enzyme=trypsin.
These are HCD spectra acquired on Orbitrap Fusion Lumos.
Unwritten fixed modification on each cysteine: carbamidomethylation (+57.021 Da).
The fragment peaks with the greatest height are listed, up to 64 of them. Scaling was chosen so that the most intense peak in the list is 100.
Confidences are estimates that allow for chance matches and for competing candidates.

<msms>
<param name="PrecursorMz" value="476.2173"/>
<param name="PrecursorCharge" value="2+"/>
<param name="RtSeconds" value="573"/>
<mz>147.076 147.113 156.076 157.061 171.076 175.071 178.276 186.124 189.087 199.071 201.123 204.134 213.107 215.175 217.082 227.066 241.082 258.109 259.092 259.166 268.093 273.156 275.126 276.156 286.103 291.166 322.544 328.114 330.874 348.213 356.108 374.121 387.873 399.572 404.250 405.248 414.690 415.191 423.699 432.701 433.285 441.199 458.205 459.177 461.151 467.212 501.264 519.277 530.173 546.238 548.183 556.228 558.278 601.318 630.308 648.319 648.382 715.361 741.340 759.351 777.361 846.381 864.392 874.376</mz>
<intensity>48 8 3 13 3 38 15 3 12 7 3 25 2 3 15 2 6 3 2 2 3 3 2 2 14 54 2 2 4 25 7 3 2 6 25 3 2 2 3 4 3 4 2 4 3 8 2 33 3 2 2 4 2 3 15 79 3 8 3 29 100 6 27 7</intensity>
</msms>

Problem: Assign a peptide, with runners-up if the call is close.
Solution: SSEEDLSGK
Confidence in the match: 99%

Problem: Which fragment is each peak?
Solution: 777.361 = y7 | 648.319 = y6 | 291.166 = y3 | 147.076 = a2 | 175.071 = b2 | 519.277 = y5 | 759.351 = y7-H2O | 864.392 = y8 | 204.134 = y2 | 404.250 = y4 | 217.082 = int SE | 630.308 = y6-H2O | 286.103 = b3-H2O | 157.061 = b2-H2O | 189.087 = int SE-CO | 147.113 = y1 | 467.212 = precursor-H2O++ | 199.071 = int SE-H2O | 356.108 = int EED-H2O | 241.082 = int EE-H2O | 846.381 = y8-H2O | 432.701 = y8++ | 530.173 = b5-H2O | 273.156 = y3-H2O | 186.124 = y2-H2O | 461.151 = int SEED | 374.121 = int EED | 201.123 = int LS | 423.699 = y8-H2O++ | 259.092 = int EE | 501.264 = y5-H2O | 548.183 = b5

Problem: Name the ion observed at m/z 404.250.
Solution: The signal at m/z 404.250 is annotated y4: the last 4 residues (LSGK), charge 1+.

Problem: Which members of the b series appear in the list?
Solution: b2 and b5.

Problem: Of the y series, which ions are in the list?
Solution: y1, y2, y3, y4, y5, y6, y7 and y8.